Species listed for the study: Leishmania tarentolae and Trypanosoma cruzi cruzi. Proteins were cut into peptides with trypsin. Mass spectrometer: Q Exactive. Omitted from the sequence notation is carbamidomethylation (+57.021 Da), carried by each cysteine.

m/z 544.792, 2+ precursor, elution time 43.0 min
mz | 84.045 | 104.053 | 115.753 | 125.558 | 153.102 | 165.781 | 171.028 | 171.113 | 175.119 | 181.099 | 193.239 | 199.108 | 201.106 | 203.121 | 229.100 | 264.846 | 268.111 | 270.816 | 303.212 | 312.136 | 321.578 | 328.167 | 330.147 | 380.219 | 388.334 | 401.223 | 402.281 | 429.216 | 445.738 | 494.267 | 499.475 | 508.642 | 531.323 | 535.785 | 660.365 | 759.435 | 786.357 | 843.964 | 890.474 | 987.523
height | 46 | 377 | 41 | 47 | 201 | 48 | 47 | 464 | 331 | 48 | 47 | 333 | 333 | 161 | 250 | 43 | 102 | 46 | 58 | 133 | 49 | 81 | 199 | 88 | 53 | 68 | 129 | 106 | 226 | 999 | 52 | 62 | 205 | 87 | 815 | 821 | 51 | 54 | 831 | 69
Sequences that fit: {"TPMVEEVKR": "99%"}
Modifications: none | Elemental formula: C46H81N13O15S | Explained intensity: 87% | Cleavages seen: 8 of 8 | Observed mass: 1087.569 Da | Order not shown by the fragments: none
Peak assignments:
y1 +R: 175.119
y2 +K: 303.212
y3 +V: 402.281
y4 +E: 531.323
y5 +E: 660.365
y6 +V: 759.435
y6++: 380.219
y7 +M: 890.474
y7++: 445.738
y8 +P: 987.523
y8++: 494.267
b2 +TP: 199.108
b3 +M: 330.147
b4 +V: 429.216
b2-H2O: 181.099
b3-H2O: 312.136
a2: 171.113
a4: 401.223
precursor-H2O++: 535.785
internal PM-CO: 201.106
internal PM: 229.100
internal PMV: 328.167
imm E-H2O: 84.045
imm M: 104.053